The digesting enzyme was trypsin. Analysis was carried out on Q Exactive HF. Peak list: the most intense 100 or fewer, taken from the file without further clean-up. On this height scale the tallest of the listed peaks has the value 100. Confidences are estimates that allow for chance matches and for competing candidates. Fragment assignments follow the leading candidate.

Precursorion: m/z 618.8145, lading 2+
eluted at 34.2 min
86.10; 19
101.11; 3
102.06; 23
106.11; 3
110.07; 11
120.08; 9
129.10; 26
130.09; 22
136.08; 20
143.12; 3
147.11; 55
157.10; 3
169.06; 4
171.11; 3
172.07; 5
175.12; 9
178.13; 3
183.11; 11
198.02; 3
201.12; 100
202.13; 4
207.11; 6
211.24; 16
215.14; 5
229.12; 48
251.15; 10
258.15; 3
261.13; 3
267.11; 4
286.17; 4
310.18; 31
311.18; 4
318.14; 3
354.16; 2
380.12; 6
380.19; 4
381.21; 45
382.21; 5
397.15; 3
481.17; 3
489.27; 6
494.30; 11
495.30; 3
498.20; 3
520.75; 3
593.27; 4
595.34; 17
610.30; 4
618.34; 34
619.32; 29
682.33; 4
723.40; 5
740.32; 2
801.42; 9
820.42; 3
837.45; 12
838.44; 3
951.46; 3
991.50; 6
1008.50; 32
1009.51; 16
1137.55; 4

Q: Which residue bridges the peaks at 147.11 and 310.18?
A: A residue mass of 163.06, that of tyrosine (Y), matches the observed gap of 163.07.

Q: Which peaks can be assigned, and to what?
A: 147.11 (y1), 310.18 (y2), 381.21 (y3), 494.30 (y4), 595.34 (y5), 723.40 (y6), 837.45 (y7), 1008.50 (y9), 1137.55 (y10), 229.12 (b2), 129.10 (y1-H2O), 130.09 (y1-NH3), 820.42 (y7-NH3), 201.12 (a2), 258.15 (a3), 610.30 (precursor-NH3++), 172.07 (int(GN)), 215.14 (int(TI)), 286.17 (int(TIA)), 86.10 (imm L/I), 102.06 (imm E), 136.08 (imm Y), 202.13 (a2 13C), 311.18 (y2 13C), 382.21 (y3 13C), 495.30 (y4 13C), 1009.51 (y9 13C)

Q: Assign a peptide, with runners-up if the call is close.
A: VEGNNQTIAYK - 99%

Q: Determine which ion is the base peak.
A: m/z 201.12 = a2; the first 2 residues (VE), charge 1+, minus CO.

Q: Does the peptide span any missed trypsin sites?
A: Missed cleavages: none.